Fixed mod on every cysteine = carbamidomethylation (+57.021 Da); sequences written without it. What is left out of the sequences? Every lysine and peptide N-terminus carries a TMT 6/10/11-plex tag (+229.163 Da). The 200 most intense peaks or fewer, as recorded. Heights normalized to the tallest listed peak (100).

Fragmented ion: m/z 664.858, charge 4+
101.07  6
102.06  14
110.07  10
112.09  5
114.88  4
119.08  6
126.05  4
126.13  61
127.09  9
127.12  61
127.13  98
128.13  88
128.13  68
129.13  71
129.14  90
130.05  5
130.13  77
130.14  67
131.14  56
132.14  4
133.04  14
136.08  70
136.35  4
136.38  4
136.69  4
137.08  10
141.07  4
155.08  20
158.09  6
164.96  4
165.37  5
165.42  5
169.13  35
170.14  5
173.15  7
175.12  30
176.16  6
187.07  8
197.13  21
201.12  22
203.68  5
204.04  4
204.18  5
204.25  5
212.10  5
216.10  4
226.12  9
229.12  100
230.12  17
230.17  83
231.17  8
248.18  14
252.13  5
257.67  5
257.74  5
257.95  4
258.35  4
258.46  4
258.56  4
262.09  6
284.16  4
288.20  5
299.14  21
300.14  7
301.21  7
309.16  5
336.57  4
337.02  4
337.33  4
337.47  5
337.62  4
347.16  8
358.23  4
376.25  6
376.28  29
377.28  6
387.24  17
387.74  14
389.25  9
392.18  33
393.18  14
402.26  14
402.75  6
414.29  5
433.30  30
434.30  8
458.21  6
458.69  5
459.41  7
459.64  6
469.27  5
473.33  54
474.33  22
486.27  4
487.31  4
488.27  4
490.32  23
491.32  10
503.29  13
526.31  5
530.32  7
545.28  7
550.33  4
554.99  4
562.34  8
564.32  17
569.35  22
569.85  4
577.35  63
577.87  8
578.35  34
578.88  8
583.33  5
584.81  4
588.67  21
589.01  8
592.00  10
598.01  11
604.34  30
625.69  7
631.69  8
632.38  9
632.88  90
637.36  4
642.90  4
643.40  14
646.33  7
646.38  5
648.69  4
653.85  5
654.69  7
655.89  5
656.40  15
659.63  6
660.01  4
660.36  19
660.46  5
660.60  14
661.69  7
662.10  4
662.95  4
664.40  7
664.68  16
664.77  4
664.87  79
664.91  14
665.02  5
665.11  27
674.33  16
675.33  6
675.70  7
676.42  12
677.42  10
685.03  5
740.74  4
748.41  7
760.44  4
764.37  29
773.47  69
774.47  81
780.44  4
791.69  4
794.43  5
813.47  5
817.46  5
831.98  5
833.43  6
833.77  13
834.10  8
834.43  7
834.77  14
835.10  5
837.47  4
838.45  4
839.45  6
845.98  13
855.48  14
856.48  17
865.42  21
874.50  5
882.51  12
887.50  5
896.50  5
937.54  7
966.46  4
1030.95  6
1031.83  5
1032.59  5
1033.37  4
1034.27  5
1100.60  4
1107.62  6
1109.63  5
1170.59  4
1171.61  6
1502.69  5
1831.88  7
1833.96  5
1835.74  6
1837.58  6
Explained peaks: 175.12 y1, 288.20 y2, 389.25 y3, 503.29 y4, 604.34 y5, 764.37 y6, 865.42 y7, 966.46 y8, 1502.69 y16, 358.23 b1, 257.67 b2++, 577.87 b5++, 760.44 b10++, 526.31 b11+++, 817.46 b12++, 845.98 b13++, 564.32 b13+++, 896.50 b14++, 598.01 b14+++, 631.69 b15+++, 685.03 b16+++, 158.09 y1-NH3, 486.27 y4-NH3, 780.44 b4-NH3, 569.35 b5-NH3++, 646.38 b7-NH3++, 837.47 b13-NH3++, 887.50 b14-H2O++, 660.36 p-H2O++++, 660.60 p-NH3++++, 101.07 immonium Q, 112.09 immonium R-NH3, 133.04 immonium C(cam), 230.17 tag ion, 126.13 tag reporter, 127.12 tag reporter, 127.13 tag reporter, 128.13 tag reporter, 128.13 tag reporter, 129.13 tag reporter, 129.14 tag reporter, 130.13 tag reporter, 130.14 tag reporter, 131.14 tag reporter, 132.14 tag reporter M+1, 231.17 tag ion M+1, 569.85 b5-NH3++ M+1
ID: QRPWKPGPGGGGGTTCTNTLR
Estimated confidence: good
Calculated mass: 2655.4069 Da
Matched intensity: 39%
Backbone bonds with an ion: 14 of 20
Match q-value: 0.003
Taxon: Mus musculus
Neutral mass: 2655.403 Da

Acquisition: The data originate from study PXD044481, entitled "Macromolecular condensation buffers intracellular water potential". Origin (species): Mus musculus. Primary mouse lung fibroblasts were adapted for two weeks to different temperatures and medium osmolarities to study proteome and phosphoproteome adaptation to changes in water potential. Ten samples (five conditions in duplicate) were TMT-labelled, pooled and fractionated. Conditions of this sample: material: primary lung fibroblasts; tmt channels: control, hypoosmotic, hyperosmotic, low temperature, high temperature (duplicates) mixed in one run. Protease: trypsin. The mass spectrometer used was Q Exactive, with HCD as the fragmentation method.